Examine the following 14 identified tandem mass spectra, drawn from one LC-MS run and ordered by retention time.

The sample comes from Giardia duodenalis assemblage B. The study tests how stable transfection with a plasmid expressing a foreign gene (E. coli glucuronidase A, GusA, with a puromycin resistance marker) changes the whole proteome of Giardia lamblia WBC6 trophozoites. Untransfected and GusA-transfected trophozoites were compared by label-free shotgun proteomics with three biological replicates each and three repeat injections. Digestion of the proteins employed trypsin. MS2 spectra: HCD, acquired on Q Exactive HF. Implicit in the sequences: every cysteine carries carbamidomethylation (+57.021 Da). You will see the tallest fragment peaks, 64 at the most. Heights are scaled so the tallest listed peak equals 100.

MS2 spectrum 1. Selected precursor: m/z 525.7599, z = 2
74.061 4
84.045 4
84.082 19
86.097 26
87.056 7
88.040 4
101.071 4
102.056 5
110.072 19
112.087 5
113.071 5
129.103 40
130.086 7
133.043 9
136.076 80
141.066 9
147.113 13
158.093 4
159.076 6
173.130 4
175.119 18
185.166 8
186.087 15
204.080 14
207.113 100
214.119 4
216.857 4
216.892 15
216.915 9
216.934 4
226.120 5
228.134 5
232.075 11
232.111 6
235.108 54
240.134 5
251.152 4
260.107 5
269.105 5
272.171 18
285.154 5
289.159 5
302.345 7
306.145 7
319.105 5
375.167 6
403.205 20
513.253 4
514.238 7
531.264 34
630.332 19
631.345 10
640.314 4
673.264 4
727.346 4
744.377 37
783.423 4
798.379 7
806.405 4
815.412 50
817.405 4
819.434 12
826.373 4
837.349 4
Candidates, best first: {"AYANVQNNR via the M+1 peak": "high, 99%"}
Theoretical neutral mass: 1048.5050 Da
Intensity explained: 59%
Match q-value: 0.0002
Fragment assignments: {"175.119": "y1", "289.159": "y2", "403.205": "y3", "531.264": "y4", "630.332": "y5", "744.377": "y6", "815.412": "y7", "235.108": "b2", "306.145": "b3", "158.093": "y1-NH3", "513.253": "y4-H2O", "514.238": "y4-NH3", "727.346": "y6-NH3", "798.379": "y7-NH3", "207.113": "a2", "186.087": "int AN", "214.119": "int NV", "228.134": "int VQ", "285.154": "int ANV", "84.045": "imm(Q-NH3)", "87.056": "imm(N)", "101.071": "imm(Q)", "112.087": "imm(R-NH3)", "136.076": "imm(Y)"}

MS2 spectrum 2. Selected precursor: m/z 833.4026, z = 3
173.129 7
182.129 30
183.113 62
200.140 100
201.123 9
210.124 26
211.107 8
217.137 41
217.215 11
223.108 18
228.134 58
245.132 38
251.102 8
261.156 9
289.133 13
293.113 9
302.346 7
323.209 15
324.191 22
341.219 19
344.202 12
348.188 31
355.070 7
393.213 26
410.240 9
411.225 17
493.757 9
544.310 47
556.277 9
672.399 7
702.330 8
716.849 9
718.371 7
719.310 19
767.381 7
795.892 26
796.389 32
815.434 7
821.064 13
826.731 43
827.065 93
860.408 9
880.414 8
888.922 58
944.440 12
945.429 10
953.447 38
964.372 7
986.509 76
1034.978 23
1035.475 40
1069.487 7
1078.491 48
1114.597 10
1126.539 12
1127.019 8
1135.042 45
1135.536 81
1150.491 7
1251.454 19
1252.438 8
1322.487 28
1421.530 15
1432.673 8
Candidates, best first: {"QVLSYEGEGTGTCKPGCKPVSGGK via the M+2 peak": "high, 99%"}
Theoretical neutral mass: 2495.1785 Da
Intensity explained: 77%
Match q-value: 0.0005
Fragment assignments: {"261.156": "y3", "348.188": "y4", "544.310": "y6", "672.399": "y7", "986.509": "y10", "493.757": "y10^2", "1114.597": "y11", "716.849": "y14^2", "767.381": "y15^2", "795.892": "y16^2", "860.408": "y17^2", "888.922": "y18^2", "953.447": "y19^2", "1034.978": "y20^2", "1078.491": "y21^2", "1135.042": "y22^2", "228.134": "b2", "341.219": "b3", "880.414": "y18-NH3^2", "944.440": "y19-H2O^2", "1069.487": "y21-H2O^2", "210.124": "b2-H2O", "211.107": "b2-NH3", "323.209": "b3-H2O", "324.191": "b3-NH3", "410.240": "b4-H2O", "411.225": "b4-NH3", "945.429": "b9-H2O", "200.140": "a2", "826.731": "p-H2O^3", "827.065": "p-NH3^3", "173.129": "int LS-CO", "183.113": "int LS-H2O", "201.123": "int LS", "223.108": "int SY-CO", "251.102": "int SY", "289.133": "int CK", "293.113": "int YE", "796.389": "y16^2+i", "1035.475": "y20^2+i", "1135.536": "y22^2+i"}

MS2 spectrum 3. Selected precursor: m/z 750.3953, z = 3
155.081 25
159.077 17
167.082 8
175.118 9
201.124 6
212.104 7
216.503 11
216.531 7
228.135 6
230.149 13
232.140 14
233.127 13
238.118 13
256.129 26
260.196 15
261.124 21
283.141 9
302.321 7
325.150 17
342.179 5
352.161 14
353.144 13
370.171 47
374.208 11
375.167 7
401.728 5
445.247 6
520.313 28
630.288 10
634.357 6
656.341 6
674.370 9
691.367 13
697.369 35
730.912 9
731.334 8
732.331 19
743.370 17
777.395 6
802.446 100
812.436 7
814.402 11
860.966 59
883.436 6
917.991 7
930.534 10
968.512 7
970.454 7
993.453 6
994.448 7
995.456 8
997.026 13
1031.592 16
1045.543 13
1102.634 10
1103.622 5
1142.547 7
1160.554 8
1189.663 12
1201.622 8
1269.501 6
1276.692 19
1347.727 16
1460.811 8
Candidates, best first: {"ASPGTNPYLASSATKPANPYLK via the M+1 peak": "high, 99%"}
Theoretical neutral mass: 2247.1535 Da
Intensity explained: 72%
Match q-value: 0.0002
Fragment assignments: {"260.196": "y2", "520.313": "y4", "634.357": "y5", "802.446": "y7", "401.728": "y7^2", "930.534": "y8", "1031.592": "y9", "1102.634": "y10", "1189.663": "y11", "1276.692": "y12", "1347.727": "y13", "674.370": "y13^2", "1460.811": "y14", "730.912": "y14^2", "812.436": "y15^2", "860.966": "y16^2", "917.991": "y17^2", "968.512": "y18^2", "997.026": "y19^2", "1045.543": "y20^2", "697.369": "y20^3", "159.077": "b2", "256.129": "b3", "238.118": "b3-H2O", "883.436": "b9-H2O", "228.135": "a3", "155.081": "int PG", "212.104": "int NP", "230.149": "int TK", "233.127": "int PY-CO", "261.124": "int PY", "283.141": "int PAN", "370.171": "int PGTN", "374.208": "int PYL", "375.167": "int NPY", "445.247": "int PYLA", "630.288": "int PGTNPY", "656.341": "int PANPYL"}

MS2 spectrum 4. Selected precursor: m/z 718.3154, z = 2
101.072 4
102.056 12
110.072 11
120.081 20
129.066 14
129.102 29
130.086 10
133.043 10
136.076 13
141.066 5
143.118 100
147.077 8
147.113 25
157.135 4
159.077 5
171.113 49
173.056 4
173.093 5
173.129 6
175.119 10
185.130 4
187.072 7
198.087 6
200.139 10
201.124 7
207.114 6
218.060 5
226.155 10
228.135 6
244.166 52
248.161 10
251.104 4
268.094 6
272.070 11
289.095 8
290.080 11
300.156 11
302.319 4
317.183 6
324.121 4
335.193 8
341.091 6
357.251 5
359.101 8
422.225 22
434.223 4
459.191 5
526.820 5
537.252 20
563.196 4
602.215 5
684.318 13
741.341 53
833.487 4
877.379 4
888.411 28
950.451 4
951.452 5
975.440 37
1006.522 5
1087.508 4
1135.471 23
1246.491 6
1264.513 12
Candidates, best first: {"GIECSFGFDSSTK via the M+1 peak": "high, 99%"}
Theoretical neutral mass: 1433.6133 Da
Intensity explained: 64%
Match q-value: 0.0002
Fragment assignments: {"147.113": "y1", "248.161": "y2", "335.193": "y3", "422.225": "y4", "537.252": "y5", "684.318": "y6", "741.341": "y7", "888.411": "y8", "975.440": "y9", "1135.471": "y10", "1264.513": "y11", "171.113": "b2", "300.156": "b3", "129.102": "y1-H2O", "130.086": "y1-NH3", "317.183": "y3-H2O", "1246.491": "y11-H2O", "143.118": "a2", "272.070": "int EC-H2O", "290.080": "int EC", "102.056": "imm(E)", "120.081": "imm(F)", "133.043": "imm(C(cam))"}

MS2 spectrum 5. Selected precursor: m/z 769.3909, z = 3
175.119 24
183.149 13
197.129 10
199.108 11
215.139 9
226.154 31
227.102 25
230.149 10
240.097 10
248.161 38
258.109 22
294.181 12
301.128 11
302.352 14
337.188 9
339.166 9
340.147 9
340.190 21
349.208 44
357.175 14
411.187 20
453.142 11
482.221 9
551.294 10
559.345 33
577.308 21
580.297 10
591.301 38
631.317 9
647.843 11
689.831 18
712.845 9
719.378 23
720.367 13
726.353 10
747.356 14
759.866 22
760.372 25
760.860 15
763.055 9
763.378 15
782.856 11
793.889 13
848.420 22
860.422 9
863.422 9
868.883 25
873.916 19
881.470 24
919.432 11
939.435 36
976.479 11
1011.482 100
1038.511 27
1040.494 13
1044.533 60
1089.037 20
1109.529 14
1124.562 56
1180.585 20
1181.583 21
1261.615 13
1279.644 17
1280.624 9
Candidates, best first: {"KPELINGEYHIYECPITTK via the M+1 peak": "high, 99%"}
Theoretical neutral mass: 2304.1460 Da
Intensity explained: 60%
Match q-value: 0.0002
Fragment assignments: {"248.161": "y2", "349.208": "y3", "559.345": "y5", "719.378": "y6", "848.420": "y7", "1011.482": "y8", "1124.562": "y9", "1261.615": "y10", "631.317": "y10^2", "712.845": "y11^2", "919.432": "y15^2", "1040.494": "y17^2", "1089.037": "y18^2", "726.353": "y18^3", "226.154": "b2", "881.470": "b8", "1044.533": "b9", "1181.583": "b10", "591.301": "b10^2", "647.843": "b11^2", "793.889": "b13^2", "873.916": "b14^2", "230.149": "y2-H2O", "337.188": "b3-H2O", "720.367": "b12-H2O^2", "763.055": "p-H2O^3", "763.378": "p-NH3^3", "197.129": "int IT-H2O", "199.108": "int PE-CO", "215.139": "int IT", "227.102": "int PE", "301.128": "int YH", "453.142": "int YEC"}

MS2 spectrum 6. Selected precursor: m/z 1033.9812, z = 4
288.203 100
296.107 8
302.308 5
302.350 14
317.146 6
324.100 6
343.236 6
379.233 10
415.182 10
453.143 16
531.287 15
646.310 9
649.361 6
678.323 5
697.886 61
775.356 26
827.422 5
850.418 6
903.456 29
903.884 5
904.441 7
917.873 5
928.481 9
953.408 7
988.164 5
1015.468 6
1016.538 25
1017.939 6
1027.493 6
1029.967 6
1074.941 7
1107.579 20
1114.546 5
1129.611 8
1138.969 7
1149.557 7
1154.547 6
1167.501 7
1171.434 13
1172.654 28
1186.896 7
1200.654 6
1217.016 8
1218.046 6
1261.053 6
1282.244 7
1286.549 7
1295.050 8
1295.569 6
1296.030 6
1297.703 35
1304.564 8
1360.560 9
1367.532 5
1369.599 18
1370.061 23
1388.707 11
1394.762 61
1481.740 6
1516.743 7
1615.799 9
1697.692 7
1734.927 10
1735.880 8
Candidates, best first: {"GVEECPTCHTPVGCIHAENQGVSSMPPALLKEDQDLR via the M+1 peak": "fairly high, 95%"}
Theoretical neutral mass: 4130.8918 Da
Intensity explained: 64%
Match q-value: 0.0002
Fragment assignments: {"288.203": "y2", "531.287": "y4", "646.310": "y5", "775.356": "y6", "903.456": "y7", "1016.538": "y8", "1129.611": "y9", "1200.654": "y10", "1297.703": "y11", "649.361": "y11^2", "1394.762": "y12", "697.886": "y12^2", "928.481": "y17^2", "1149.557": "y21^2", "415.182": "b4", "1171.434": "b10", "1697.692": "b15", "917.873": "b16^2", "953.408": "b17^2", "1017.939": "b18^2", "1074.941": "b19^2", "1138.969": "b20^2", "1167.501": "b21^2", "1217.016": "b22^2", "1369.599": "b25^2", "1282.244": "b35^3", "1295.050": "b24-H2O^2", "1360.560": "b25-H2O^2", "379.233": "int PPAL"}

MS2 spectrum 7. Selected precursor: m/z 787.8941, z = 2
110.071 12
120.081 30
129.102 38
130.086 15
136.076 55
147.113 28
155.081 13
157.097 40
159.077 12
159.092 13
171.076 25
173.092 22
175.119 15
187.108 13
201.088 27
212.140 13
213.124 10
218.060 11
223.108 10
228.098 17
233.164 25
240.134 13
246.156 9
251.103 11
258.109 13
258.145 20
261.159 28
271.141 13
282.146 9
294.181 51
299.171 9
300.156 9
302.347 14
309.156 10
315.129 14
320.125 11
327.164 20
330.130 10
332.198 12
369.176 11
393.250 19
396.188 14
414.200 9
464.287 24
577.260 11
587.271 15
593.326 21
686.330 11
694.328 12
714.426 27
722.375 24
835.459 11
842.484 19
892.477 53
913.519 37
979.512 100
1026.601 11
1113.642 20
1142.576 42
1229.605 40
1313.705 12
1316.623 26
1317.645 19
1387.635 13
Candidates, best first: {"VGTSSYSGLEEAVFK via the M+1 peak": "high, 99%"}
Theoretical neutral mass: 1572.7672 Da
Intensity explained: 59%
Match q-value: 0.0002
Fragment assignments: {"147.113": "y1", "294.181": "y2", "393.250": "y3", "464.287": "y4", "593.326": "y5", "722.375": "y6", "835.459": "y7", "892.477": "y8", "979.512": "y9", "1142.576": "y10", "1229.605": "y11", "157.097": "b2", "258.145": "b3", "130.086": "y1-NH3", "240.134": "b3-H2O", "327.164": "b4-H2O", "414.200": "b5-H2O", "577.260": "b6-H2O", "129.102": "a2", "159.077": "int GT", "173.092": "int EA-CO", "201.088": "int EA", "223.108": "int SY-CO", "251.103": "int SY", "282.146": "int GLE-H2O", "300.156": "int GLE", "330.130": "int EEA", "120.081": "imm(F)", "136.076": "imm(Y)"}

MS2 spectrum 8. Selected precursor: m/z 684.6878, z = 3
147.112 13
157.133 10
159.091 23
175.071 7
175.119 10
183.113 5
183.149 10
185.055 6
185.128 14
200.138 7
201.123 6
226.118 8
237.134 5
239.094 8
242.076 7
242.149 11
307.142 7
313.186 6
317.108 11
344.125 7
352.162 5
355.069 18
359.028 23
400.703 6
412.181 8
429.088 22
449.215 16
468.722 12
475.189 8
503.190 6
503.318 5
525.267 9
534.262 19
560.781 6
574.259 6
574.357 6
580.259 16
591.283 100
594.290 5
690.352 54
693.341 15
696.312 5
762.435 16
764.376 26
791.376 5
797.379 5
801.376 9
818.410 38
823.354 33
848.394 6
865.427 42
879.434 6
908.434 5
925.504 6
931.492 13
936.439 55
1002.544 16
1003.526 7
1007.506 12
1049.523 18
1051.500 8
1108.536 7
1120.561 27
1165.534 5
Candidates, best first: {"VHDLENDLIALQVGGSNTR via the M+1 peak": "high, 99%"}
Theoretical neutral mass: 2050.0443 Da
Intensity explained: 53%
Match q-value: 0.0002
Fragment assignments: {"175.119": "y1", "534.262": "y5", "591.283": "y6", "690.352": "y7", "818.410": "y8", "931.492": "y9", "237.134": "b2", "352.162": "b3", "594.290": "b5", "823.354": "b7", "412.181": "b7^2", "936.439": "b8", "468.722": "b8^2", "1049.523": "b9", "525.267": "b9^2", "1120.561": "b10", "560.781": "b10^2", "574.259": "y6-NH3", "801.376": "y8-NH3", "400.703": "y8-H2O^2", "879.434": "b17-H2O^2", "157.133": "int IA-CO", "185.128": "int IA", "242.149": "int LQ", "313.186": "int ALQ"}

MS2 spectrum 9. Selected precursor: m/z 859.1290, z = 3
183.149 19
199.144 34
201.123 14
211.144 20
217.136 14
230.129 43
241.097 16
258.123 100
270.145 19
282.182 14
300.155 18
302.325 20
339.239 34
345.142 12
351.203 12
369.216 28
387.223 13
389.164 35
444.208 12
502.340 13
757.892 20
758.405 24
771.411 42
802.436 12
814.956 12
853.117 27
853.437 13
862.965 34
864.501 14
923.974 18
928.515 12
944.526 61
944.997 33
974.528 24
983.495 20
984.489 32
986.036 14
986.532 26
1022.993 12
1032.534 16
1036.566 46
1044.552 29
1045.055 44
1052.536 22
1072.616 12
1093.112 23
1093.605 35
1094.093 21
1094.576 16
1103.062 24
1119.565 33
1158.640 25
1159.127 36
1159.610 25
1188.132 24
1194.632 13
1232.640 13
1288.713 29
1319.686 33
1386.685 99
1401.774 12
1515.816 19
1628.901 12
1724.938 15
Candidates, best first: {"WAMLTDQVINISEKPTTEQLKK via the M+2 peak": "high, 99%"}
Theoretical neutral mass: 2572.3571 Da
Intensity explained: 36%
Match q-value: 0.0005
Fragment assignments: {"944.526": "y8", "1072.616": "y9", "1288.713": "y11", "1401.774": "y12", "1515.816": "y13", "758.405": "y13^2", "1628.901": "y14", "814.956": "y14^2", "864.501": "y15^2", "928.515": "y16^2", "986.036": "y17^2", "1036.566": "y18^2", "1093.112": "y19^2", "1158.640": "y20^2", "258.123": "b2", "389.164": "b3", "230.129": "a2", "300.155": "int PTT", "444.208": "int TDQV", "986.532": "y17^2+i", "1093.605": "y19^2+i"}

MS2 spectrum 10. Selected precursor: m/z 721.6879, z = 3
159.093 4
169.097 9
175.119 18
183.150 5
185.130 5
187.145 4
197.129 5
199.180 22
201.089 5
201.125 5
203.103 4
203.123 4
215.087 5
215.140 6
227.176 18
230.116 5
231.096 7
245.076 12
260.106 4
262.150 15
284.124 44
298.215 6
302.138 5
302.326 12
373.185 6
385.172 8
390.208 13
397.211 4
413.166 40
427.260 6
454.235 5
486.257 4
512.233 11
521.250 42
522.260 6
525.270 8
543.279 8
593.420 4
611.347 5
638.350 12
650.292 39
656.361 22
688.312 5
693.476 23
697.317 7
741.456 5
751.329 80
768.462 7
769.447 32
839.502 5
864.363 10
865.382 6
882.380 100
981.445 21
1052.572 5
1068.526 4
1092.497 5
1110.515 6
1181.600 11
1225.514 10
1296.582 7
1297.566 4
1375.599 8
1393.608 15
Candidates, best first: {"LLAETAGLPADEVMTEMQSR via the M+1 peak": "high, 99%"}
Theoretical neutral mass: 2161.0395 Da
Intensity explained: 79%
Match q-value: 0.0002
Fragment assignments: {"175.119": "y1", "262.150": "y2", "390.208": "y3", "521.250": "y4", "650.292": "y5", "751.329": "y6", "882.380": "y7", "981.445": "y8", "1225.514": "y10", "1393.608": "y12", "697.317": "y12^2", "227.176": "b2", "298.215": "b3", "427.260": "b4", "656.361": "b7", "769.447": "b8", "1052.572": "b11", "1181.600": "b12", "373.185": "y3-NH3", "864.363": "y7-H2O", "1092.497": "y9-H2O", "1375.599": "y12-H2O", "688.312": "y12-H2O^2", "638.350": "b7-H2O", "199.180": "a2", "169.097": "int PA", "185.130": "int LA", "201.089": "int AE", "203.103": "int ET-CO", "231.096": "int ET", "245.076": "int DE", "260.106": "int MQ", "284.124": "int PAD", "397.211": "int LPAD", "413.166": "int PADE", "512.233": "int PADEV"}

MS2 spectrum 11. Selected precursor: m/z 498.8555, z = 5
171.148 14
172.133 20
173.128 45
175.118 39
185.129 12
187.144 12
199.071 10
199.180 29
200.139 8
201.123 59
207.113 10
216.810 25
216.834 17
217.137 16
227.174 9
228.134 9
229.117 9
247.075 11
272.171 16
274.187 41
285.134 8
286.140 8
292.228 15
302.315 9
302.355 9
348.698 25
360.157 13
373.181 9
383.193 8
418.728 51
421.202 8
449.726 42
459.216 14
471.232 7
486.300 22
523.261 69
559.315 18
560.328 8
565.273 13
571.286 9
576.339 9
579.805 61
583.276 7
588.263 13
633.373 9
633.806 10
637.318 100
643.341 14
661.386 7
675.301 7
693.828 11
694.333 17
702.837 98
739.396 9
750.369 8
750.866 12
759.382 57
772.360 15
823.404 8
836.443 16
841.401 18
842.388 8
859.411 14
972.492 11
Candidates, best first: {"ALKGGSEESLLMDLFSDRHEVR via the M+1 peak": "high, 99%"}
Theoretical neutral mass: 2488.2380 Da
Intensity explained: 64%
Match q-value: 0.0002
Fragment assignments: {"175.118": "y1", "274.187": "y2", "348.698": "y5^2", "449.726": "y7^2", "523.261": "y8^2", "579.805": "y9^2", "637.318": "y10^2", "702.837": "y11^2", "759.382": "y12^2", "185.129": "b2", "643.341": "b7", "859.411": "b9", "972.492": "b10", "571.286": "y9-NH3^2", "693.828": "y11-H2O^2", "750.369": "y12-H2O^2", "750.866": "y12-NH3^2", "841.401": "b9-H2O", "842.388": "b9-NH3", "421.202": "b9-H2O^2", "173.128": "int SL-CO", "199.180": "int LL-CO", "201.123": "int SL", "227.174": "int LL", "229.117": "int DL", "247.075": "int MD", "360.157": "int LMD", "694.333": "y11-H2O^2+i"}

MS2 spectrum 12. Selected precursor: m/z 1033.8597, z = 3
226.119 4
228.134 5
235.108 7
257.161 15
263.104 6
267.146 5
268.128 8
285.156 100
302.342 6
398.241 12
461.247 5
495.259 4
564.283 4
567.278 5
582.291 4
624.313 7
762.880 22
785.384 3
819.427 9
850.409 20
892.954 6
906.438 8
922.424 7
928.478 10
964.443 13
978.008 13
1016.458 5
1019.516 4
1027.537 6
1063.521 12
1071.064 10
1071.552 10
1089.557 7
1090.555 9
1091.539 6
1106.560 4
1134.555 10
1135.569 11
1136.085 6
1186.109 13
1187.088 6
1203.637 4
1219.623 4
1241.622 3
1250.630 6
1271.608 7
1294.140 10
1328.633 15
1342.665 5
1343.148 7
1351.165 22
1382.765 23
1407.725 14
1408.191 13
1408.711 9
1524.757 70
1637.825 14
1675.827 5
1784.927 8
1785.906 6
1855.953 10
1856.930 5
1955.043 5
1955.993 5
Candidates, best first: {"NGLINSETESVVAFLPVGHAVNPEYGQTR via the M+1 peak": "high, 99%"}
Theoretical neutral mass: 3097.5469 Da
Intensity explained: 73%
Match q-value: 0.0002
Fragment assignments: {"461.247": "y4", "624.313": "y5", "850.409": "y7", "964.443": "y8", "1063.521": "y9", "1134.555": "y10", "1271.608": "y11", "1328.633": "y12", "1524.757": "y14", "762.880": "y14^2", "1637.825": "y15", "819.427": "y15^2", "1784.927": "y16", "892.954": "y16^2", "1855.953": "y17", "928.478": "y17^2", "1955.043": "y18", "978.008": "y18^2", "1027.537": "y19^2", "1071.064": "y20^2", "1135.569": "y21^2", "1186.109": "y22^2", "1250.630": "y23^2", "1294.140": "y24^2", "1351.165": "y25^2", "1407.725": "y26^2", "285.156": "b3", "398.241": "b4", "1241.622": "y23-H2O^2", "1342.665": "y25-NH3^2", "267.146": "b3-H2O", "268.128": "b3-NH3", "495.259": "b5-NH3", "582.291": "b6-NH3", "257.161": "a3", "228.134": "int IN"}

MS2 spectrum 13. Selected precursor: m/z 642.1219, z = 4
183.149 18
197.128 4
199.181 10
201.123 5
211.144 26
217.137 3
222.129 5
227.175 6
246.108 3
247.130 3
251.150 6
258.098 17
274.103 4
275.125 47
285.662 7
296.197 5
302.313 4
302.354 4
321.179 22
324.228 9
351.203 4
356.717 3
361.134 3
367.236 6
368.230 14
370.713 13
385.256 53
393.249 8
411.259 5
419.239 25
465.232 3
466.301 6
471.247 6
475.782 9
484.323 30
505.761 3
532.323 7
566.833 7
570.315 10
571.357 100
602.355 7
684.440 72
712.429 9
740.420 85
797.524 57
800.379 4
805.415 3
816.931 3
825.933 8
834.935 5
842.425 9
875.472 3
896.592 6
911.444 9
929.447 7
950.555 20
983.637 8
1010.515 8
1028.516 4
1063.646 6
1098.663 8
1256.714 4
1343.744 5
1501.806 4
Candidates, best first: {"HHPVVAVPLLSASSADSVLLSVPLR via the M+1 peak": "high, 99%"}
Theoretical neutral mass: 2563.4486 Da
Intensity explained: 85%
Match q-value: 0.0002
Fragment assignments: {"385.256": "y3", "484.323": "y4", "571.357": "y5", "684.440": "y6", "797.524": "y7", "896.592": "y8", "1256.714": "y12", "1343.744": "y13", "275.125": "b2", "471.247": "b4", "570.315": "b5", "285.662": "b5^2", "321.179": "b6^2", "740.420": "b7", "370.713": "b7^2", "419.239": "b8^2", "950.555": "b9", "475.782": "b9^2", "1063.646": "b10", "532.323": "b10^2", "834.935": "b17^2", "368.230": "y3-NH3", "566.833": "b11-H2O^2", "602.355": "b12-H2O^2", "825.933": "b17-H2O^2", "875.472": "b18-H2O^2", "247.130": "a2", "712.429": "a7", "183.149": "int PL-CO", "197.128": "int PV", "199.181": "int LL-CO", "201.123": "int LS", "211.144": "int PL", "227.175": "int LL", "246.108": "int SAS", "274.103": "int SAD", "296.197": "int PVV", "324.228": "int PLL", "361.134": "int SSAD", "367.236": "int PVVA", "411.259": "int PLLS", "466.301": "int PVVAV"}

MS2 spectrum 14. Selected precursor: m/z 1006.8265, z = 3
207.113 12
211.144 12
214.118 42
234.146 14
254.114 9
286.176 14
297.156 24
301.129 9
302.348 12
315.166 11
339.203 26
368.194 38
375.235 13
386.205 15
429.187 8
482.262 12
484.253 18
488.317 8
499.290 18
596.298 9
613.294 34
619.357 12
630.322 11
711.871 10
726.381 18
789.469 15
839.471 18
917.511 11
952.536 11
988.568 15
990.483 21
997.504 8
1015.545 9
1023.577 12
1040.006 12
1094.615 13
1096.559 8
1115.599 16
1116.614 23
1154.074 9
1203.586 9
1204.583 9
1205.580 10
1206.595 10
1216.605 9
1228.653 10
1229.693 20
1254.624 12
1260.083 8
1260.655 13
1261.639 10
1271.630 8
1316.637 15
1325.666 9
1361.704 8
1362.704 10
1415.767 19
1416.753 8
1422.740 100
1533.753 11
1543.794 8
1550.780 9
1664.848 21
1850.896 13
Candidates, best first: {"NVTALMYTSWWNQPACAALLIEHEAK via the M+1 peak": "high, 99%"}
Theoretical neutral mass: 3016.4575 Da
Intensity explained: 54%
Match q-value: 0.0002
Fragment assignments: {"484.253": "y4", "613.294": "y5", "726.381": "y6", "839.471": "y7", "952.536": "y8", "1023.577": "y9", "1094.615": "y10", "1325.666": "y12", "1422.740": "y13", "711.871": "y13^2", "1550.780": "y14", "1664.848": "y15", "1850.896": "y16", "1260.083": "y21^2", "1316.637": "y22^2", "214.118": "b2", "315.166": "b3", "386.205": "b4", "499.290": "b5", "630.322": "b6", "1533.753": "y14-NH3", "297.156": "b3-H2O", "368.194": "b4-H2O", "482.262": "b5-NH3", "286.176": "int TAL", "301.129": "int WN", "429.187": "int WNQ"}